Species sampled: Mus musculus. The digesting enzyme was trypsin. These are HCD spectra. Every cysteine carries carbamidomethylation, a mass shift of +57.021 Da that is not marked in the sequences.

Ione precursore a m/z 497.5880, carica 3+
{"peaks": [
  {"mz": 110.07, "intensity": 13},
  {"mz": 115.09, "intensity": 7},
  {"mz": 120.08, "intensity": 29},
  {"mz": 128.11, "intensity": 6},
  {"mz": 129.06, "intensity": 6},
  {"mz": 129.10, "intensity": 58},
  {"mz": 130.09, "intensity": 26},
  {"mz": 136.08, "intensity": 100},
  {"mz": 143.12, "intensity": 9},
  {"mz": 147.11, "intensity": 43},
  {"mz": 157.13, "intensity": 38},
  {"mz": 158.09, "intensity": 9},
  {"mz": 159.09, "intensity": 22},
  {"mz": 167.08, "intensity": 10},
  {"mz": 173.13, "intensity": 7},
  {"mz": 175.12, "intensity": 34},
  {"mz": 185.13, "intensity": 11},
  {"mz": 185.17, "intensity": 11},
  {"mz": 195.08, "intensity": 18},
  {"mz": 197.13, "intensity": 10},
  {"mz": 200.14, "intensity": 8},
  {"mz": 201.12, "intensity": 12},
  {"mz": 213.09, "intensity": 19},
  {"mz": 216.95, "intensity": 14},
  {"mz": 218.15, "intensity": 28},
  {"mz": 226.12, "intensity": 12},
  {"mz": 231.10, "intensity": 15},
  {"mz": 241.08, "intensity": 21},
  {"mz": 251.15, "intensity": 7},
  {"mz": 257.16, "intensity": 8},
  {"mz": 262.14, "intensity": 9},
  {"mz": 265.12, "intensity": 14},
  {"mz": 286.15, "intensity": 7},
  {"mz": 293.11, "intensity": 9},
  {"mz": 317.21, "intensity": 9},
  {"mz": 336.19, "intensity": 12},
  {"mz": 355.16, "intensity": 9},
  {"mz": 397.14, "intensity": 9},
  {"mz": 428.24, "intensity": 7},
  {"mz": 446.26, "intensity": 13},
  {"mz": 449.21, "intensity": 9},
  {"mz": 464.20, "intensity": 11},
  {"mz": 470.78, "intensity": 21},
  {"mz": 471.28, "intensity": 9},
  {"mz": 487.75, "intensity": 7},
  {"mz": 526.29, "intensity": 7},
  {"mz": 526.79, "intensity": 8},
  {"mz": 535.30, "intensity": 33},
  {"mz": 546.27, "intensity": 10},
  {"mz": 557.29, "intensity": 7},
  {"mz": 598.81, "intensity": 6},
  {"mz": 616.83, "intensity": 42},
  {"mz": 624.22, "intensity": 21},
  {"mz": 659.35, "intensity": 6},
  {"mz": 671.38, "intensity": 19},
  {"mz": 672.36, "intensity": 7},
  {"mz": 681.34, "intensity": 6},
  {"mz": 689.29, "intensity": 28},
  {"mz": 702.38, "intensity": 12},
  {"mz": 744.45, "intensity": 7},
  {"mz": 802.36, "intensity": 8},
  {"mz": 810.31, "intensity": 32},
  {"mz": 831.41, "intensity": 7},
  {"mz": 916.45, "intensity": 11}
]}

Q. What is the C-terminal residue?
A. Lysine (K)

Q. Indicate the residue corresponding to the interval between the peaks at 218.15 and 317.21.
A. The peaks are 99.06 apart, matching valine (V) with residue mass 99.07.

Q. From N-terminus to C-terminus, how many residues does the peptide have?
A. 12 residues long.

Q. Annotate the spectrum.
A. 147.11 y1 +K | 218.15 y2 +A | 317.21 y3 +V | 446.26 y4 +E | 671.38 y6 +PQ | 336.19 y6++ | 470.78 y8++ +RL | 535.30 y9++ +E | 616.83 y10++ +Y | 129.10 y1-H2O | 130.09 y1-NH3 | 200.14 y2-H2O | 201.12 y2-NH3 | 428.24 y4-H2O | 557.29 y5-NH3 | 526.79 y9-NH3++ | 672.36 y11-H2O++ | 241.08 b2-H2O | 689.29 b5-H2O | 231.10 a2 | 226.12 int. PQ | 449.21 int. YER | 136.08 Imm-Y

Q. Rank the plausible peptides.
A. EEYERLPQEVAK
Certainty: very high, 99%
Runners-up: n/a

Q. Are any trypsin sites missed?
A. The number of missed sites is 1: after R5.